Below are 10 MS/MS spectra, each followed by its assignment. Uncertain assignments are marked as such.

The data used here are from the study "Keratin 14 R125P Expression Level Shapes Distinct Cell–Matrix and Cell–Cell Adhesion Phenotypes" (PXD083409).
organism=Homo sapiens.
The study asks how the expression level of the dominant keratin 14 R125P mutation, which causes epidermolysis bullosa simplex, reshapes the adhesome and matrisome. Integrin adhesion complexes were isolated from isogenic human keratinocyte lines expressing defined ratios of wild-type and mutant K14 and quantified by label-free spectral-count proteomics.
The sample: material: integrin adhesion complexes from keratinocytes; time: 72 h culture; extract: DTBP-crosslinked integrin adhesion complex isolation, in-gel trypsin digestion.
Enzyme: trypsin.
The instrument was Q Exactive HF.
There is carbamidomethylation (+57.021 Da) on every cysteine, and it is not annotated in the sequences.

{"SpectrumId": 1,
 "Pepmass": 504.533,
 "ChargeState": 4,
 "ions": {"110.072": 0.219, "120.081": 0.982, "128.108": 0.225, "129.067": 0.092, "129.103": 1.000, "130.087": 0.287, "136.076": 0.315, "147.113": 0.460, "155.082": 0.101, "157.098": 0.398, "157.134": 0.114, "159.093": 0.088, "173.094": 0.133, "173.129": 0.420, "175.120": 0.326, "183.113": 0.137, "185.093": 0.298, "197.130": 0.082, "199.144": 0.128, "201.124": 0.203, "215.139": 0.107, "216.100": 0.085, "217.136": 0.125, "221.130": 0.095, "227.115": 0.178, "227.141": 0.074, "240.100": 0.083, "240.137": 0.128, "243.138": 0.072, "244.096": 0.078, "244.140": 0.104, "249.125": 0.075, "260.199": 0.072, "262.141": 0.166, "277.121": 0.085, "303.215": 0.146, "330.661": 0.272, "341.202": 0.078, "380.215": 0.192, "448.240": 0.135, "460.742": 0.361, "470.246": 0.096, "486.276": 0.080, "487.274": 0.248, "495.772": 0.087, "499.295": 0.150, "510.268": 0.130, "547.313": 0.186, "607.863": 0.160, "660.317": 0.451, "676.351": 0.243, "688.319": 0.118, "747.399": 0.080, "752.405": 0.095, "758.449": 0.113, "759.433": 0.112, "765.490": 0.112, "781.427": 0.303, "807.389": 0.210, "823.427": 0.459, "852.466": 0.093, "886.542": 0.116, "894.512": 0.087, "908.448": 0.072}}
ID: AEKETELSLQKEQLQLK
ID confidence: 90%
Other contenders: n/a
Theoretical neutral mass: 2014.0946 Da
Protein: Tripartite motif-containing protein 29 (TRIM29, Q14134)
Peak labels:
- 129.103: y1-H2O
- 130.087: y1-NH3
- 147.113: y1
- 173.094: a2
- 260.199: y2
- 499.295: y8-NH3²⁺
- 607.863: y10²⁺
- 688.319: b6
- 758.449: y6
- 886.542: y7

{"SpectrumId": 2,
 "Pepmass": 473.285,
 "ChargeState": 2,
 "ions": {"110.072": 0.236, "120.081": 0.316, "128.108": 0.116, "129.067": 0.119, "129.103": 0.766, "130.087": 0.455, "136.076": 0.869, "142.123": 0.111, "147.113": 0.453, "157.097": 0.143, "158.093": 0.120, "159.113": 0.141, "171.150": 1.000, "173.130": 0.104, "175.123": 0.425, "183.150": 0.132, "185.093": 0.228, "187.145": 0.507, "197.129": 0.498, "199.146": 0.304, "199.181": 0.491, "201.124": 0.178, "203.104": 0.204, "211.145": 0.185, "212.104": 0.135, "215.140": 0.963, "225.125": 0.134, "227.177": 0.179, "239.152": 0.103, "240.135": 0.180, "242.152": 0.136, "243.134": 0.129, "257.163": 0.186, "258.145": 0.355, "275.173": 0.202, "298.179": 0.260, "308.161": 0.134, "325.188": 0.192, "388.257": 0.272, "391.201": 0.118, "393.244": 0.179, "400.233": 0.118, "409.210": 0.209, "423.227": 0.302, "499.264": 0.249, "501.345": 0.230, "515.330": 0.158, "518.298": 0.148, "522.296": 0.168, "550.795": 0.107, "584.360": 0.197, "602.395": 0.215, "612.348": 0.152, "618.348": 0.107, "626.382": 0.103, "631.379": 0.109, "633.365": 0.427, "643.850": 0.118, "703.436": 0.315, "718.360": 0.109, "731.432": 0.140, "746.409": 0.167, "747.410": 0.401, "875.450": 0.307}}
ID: ELTTLLQK
ID confidence: 90%
Other contenders: n/a
Theoretical neutral mass: 944.5542 Da
Peak labels:
- 129.103: y1-H2O
- 130.087: y1-NH3
- 147.113: y1
- 215.140: a2
- 225.125: b2-H2O
- 243.134: b2
- 257.163: y2-H2O
- 258.145: y2-NH3
- 275.173: y2
- 388.257: y3
- 501.345: y4
- 602.395: y5
- 703.436: y6

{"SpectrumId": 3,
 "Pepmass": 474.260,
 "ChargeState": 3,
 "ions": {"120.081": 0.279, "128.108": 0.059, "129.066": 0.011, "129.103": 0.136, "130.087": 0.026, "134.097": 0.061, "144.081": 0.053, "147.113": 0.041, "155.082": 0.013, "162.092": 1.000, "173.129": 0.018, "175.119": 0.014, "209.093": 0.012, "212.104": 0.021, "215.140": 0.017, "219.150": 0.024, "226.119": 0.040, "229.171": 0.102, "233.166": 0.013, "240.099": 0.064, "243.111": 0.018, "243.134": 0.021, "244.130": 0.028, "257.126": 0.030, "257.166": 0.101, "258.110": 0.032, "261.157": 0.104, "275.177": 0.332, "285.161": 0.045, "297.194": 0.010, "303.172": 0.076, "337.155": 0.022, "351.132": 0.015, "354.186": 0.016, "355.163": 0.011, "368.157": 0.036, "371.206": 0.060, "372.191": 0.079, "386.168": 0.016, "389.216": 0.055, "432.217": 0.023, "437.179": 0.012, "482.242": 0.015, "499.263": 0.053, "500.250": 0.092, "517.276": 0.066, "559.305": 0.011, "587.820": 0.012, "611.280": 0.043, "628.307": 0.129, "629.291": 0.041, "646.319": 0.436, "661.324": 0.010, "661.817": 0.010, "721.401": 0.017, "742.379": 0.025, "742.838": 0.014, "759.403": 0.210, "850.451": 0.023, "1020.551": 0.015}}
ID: VFGPGIEGKDVFR
ID confidence: 90%
Other contenders: n/a
Theoretical neutral mass: 1419.7510 Da
Protein: Filamin-B (FLNB, O75369)
Peak labels:
- 120.081: Imm-F
- 175.119: y1
- 219.150: a2
- 559.305: y10²⁺
- 587.820: y11²⁺
- 721.401: y6
- 850.451: y7
- 1020.551: y9

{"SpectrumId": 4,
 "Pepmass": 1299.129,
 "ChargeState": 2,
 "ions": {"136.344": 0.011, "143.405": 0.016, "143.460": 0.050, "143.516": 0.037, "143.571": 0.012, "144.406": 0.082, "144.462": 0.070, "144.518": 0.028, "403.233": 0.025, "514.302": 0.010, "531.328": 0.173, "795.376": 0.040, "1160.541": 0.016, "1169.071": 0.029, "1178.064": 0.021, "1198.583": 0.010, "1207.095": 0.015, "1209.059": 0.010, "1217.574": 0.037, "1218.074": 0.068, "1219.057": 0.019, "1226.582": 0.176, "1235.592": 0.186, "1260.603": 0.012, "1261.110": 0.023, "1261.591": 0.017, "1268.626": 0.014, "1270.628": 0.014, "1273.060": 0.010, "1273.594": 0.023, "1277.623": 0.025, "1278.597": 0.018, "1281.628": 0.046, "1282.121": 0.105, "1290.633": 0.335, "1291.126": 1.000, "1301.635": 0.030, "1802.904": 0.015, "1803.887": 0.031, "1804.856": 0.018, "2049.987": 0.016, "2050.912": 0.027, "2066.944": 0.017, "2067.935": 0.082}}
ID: QGPGPSRDYSHYYTTIQDLRDK
ID confidence: 60%
Other contenders: n/a
Peak labels:
- 514.302: y4-NH3
- 531.328: y4
- 795.376: b8
- 1217.574: b21-NH3²⁺
- 1218.074: b21-NH3²⁺ 13C
- 1226.582: y21-NH3²⁺
- 1290.633: precursor-NH3²⁺
- 1291.126: precursor-NH3²⁺ 13C
- 1802.904: y14
- 2066.944: b18

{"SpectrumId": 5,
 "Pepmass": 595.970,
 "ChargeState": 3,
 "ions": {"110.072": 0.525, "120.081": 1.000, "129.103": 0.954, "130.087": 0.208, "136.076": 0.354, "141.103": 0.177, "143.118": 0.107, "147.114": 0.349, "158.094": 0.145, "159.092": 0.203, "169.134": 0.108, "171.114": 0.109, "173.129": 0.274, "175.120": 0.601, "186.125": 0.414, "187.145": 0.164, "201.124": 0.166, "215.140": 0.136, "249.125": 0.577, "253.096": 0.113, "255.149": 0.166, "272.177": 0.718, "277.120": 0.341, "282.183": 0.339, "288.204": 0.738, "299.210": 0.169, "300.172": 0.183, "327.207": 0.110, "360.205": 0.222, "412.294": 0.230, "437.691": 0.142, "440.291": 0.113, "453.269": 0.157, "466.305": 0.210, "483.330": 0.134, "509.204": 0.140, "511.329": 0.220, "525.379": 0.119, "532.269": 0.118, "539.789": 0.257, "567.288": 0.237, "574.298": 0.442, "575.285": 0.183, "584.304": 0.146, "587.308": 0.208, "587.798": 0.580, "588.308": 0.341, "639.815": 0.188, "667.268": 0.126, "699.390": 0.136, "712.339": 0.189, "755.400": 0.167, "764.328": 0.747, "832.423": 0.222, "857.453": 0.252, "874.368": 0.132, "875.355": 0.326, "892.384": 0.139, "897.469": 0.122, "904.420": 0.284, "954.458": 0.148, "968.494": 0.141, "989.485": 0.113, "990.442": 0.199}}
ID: FETLQAQAGKHGDDLR
ID confidence: 99%
Other contenders: n/a
Theoretical neutral mass: 1784.8806 Da
Protein: Keratin, type II cytoskeletal 7 (KRT7, P08729)
Peak labels:
- 110.072: Imm-H
- 120.081: Imm-F
- 158.094: y1-NH3
- 175.120: y1
- 249.125: a2
- 277.120: b2
- 288.204: y2
- 575.285: y5
- 584.304: y11²⁺
- 639.815: y12-NH3²⁺
- 712.339: y6
- 755.400: y14²⁺
- 897.469: y8
- 968.494: y9

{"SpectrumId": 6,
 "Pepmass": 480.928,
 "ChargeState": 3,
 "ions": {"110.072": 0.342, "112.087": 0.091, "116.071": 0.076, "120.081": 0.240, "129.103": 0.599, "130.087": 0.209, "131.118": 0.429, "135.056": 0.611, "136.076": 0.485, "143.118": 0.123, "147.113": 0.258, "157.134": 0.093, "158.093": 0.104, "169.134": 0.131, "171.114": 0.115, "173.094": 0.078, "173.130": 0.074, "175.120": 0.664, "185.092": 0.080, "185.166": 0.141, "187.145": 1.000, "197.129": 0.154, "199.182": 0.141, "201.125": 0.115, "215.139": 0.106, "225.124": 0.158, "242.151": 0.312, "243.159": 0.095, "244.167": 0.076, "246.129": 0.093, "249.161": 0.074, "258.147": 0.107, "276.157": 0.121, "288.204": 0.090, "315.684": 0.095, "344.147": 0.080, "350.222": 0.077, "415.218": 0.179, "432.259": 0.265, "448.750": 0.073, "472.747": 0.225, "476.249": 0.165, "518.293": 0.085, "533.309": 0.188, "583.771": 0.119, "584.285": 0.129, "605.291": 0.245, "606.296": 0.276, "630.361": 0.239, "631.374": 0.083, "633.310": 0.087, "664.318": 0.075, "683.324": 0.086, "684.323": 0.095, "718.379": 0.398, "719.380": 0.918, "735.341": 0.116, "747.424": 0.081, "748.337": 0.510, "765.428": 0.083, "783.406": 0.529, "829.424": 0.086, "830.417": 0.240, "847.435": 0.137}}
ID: VLHM[+15.9949]SLNPTSVAR
ID confidence: 99%
Other contenders: n/a
Theoretical neutral mass: 1439.7555 Da
Protein: Mitotic spindle assembly checkpoint protein MAD1 (MAD1L1, Q9Y6D9)
Peak labels:
- 110.072: Imm-H
- 112.087: Imm-R-NH3
- 158.093: y1-NH3
- 175.120: y1
- 185.166: a2
- 315.684: y6²⁺
- 350.222: b3
- 432.259: y4
- 533.309: y5
- 584.285: b5
- 606.296: y11-NH3²⁺
- 630.361: y6
- 747.424: b7-CH4SO

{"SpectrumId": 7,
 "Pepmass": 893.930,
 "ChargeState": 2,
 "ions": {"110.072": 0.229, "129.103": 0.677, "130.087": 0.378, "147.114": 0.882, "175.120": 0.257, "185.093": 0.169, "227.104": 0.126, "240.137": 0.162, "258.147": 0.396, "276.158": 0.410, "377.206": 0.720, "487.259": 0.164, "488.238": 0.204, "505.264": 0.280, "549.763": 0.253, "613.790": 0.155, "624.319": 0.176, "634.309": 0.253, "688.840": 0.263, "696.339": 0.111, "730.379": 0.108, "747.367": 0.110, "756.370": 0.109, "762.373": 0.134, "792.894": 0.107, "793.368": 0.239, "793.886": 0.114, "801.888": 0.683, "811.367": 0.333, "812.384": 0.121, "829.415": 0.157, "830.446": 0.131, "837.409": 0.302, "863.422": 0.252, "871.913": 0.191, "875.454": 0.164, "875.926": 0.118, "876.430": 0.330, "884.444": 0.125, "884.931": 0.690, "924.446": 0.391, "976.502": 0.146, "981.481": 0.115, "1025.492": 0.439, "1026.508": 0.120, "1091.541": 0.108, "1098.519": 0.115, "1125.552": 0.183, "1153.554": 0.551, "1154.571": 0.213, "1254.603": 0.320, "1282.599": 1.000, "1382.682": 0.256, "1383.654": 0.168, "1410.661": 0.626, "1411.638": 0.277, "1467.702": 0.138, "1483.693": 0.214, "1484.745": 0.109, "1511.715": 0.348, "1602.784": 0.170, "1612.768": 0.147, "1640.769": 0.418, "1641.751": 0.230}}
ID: [+42.0106]-AAPEERDLTQEQTEK
ID confidence: 99%
Other contenders: n/a
Theoretical neutral mass: 1785.8381 Da
Protein: FAS-associated factor 2 (FAF2, Q96CS3)
Peak labels:
- 129.103: y1-H2O
- 130.087: y1-NH3
- 147.114: y1
- 185.093: b2
- 227.104: int PE
- 258.147: y2-H2O
- 276.158: y2
- 377.206: y3
- 487.259: y4-H2O
- 488.238: y4-NH3
- 505.264: y4
- 624.319: y10²⁺
- 634.309: y5
- 688.840: y11²⁺
- 696.339: b6
- 747.367: b13-H2O²⁺
- 756.370: b13²⁺
- 762.373: y6
- 792.894: y13-H2O²⁺
- 793.368: y13-NH3²⁺
- 801.888: y13²⁺
- 811.367: b7
- 837.409: y14²⁺
- 863.422: y7
- 884.931: precursor-H2O²⁺
- 924.446: b8
- 976.502: y8
- 1025.492: b9
- 1091.541: y9
- 1153.554: b10
- 1254.603: a11
- 1282.599: b11
- 1410.661: b12
- 1511.715: b13
- 1602.784: y13
- 1640.769: b14

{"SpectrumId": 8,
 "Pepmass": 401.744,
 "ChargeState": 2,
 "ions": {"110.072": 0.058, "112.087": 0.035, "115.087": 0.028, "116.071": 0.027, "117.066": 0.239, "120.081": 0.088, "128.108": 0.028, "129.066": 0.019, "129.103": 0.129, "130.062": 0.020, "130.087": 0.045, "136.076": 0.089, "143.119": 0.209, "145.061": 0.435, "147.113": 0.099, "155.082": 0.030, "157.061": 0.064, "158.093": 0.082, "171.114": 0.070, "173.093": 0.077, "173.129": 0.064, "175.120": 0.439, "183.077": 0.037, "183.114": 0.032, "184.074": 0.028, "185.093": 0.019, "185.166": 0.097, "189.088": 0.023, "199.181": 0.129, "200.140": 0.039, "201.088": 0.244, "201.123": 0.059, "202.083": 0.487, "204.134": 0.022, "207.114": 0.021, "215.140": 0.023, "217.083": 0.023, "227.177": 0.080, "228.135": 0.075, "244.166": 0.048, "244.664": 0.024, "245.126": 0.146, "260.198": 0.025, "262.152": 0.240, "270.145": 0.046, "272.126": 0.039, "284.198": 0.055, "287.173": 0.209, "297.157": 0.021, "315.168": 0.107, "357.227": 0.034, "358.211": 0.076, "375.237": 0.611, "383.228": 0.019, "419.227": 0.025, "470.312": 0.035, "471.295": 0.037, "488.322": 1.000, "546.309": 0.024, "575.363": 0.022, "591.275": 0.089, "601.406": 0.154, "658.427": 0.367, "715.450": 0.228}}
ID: SGGLLLSR
ID confidence: 99%
Other contenders: n/a
Theoretical neutral mass: 801.4709 Da
Protein: Tensin-4 (TNS4, Q8IZW8)
Peak labels:
- 112.087: Imm-R-NH3
- 117.066: a2
- 143.119: int GL-CO
- 145.061: b2
- 158.093: y1-NH3
- 171.114: int GL
- 173.129: int LS-CO
- 175.120: y1
- 183.114: int LS-H2O
- 184.074: b3-H2O
- 199.181: int LL-CO
- 201.123: int LS
- 202.083: b3
- 227.177: int LL
- 228.135: int GGL
- 244.664: y4²⁺
- 245.126: y2-NH3
- 262.152: y2
- 284.198: int GLL
- 287.173: a4
- 297.157: b4-H2O
- 315.168: b4
- 357.227: y3-H2O
- 358.211: y3-NH3
- 375.237: y3
- 470.312: y4-H2O
- 471.295: y4-NH3
- 488.322: y4
- 601.406: y5
- 658.427: y6
- 715.450: y7

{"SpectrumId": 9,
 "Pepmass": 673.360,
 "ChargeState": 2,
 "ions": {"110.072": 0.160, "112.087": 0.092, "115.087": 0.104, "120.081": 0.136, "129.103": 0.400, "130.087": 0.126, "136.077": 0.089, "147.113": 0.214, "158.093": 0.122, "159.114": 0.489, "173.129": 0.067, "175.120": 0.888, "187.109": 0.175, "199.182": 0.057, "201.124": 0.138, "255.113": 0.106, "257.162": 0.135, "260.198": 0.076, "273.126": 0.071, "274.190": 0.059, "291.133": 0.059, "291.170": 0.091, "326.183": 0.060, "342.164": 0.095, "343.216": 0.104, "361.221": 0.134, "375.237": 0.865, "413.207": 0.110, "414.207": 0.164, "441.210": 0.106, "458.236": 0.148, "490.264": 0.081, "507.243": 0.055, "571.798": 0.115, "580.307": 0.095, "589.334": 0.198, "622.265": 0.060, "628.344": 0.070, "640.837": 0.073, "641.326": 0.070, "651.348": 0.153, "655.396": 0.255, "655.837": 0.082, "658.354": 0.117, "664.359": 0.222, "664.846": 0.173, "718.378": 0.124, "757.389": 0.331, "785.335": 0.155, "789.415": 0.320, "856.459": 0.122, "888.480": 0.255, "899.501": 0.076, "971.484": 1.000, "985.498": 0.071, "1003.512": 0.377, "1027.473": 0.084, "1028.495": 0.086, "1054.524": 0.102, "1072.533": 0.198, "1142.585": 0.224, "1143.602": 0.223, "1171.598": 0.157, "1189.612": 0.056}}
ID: SVRDVAEVDTVR
ID confidence: 99%
Other contenders: n/a
Theoretical neutral mass: 1344.6997 Da
Protein: Plectin (PLEC, Q15149)
Peak labels:
- 112.087: Imm-R-NH3
- 158.093: y1-NH3
- 159.114: a2
- 173.129: int TV-CO
- 175.120: y1
- 187.109: b2
- 201.124: int TV
- 257.162: y2-NH3
- 274.190: y2
- 326.183: b3-NH3
- 375.237: y3
- 441.210: b4-NH3
- 458.236: b4
- 490.264: y4
- 571.798: y10-NH3²⁺
- 580.307: y10²⁺
- 589.334: y5
- 628.344: b6
- 664.359: precursor-H2O²⁺
- 664.846: precursor-NH3²⁺
- 718.378: y6
- 757.389: b7
- 789.415: y7
- 856.459: b8
- 888.480: y8
- 971.484: b9
- 985.498: y9-H2O
- 1003.512: y9
- 1054.524: b10-H2O
- 1072.533: b10
- 1142.585: y10-NH3
- 1143.602: a11
- 1171.598: b11

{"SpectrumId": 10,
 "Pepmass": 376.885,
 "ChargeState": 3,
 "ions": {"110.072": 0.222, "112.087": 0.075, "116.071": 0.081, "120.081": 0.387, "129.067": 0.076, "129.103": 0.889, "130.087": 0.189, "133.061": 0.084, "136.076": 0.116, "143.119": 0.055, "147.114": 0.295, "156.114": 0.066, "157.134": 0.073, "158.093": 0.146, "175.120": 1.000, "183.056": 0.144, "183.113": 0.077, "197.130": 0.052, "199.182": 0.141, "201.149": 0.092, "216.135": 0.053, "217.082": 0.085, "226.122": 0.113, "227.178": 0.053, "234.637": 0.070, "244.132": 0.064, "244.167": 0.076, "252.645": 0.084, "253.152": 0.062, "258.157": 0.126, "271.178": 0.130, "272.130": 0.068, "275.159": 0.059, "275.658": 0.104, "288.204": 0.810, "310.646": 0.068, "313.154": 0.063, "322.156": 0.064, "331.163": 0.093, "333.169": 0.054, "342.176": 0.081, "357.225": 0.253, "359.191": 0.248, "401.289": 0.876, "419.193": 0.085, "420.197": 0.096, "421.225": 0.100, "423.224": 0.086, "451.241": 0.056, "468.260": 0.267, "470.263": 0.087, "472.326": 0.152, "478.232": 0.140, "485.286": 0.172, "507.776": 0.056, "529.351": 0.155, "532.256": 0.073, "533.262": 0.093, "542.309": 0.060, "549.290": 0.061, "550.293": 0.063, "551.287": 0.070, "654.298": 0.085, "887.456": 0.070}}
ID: LKDENGALIR
ID confidence: 98%
Other contenders: n/a
Theoretical neutral mass: 1127.6299 Da
Peak labels:
- 112.087: Imm-R-NH3
- 158.093: y1-NH3
- 175.120: y1
- 201.149: y3²⁺
- 271.178: y2-NH3
- 288.204: y2
- 401.289: y3
- 421.225: b8²⁺
- 472.326: y4
- 529.351: y5
- 887.456: y8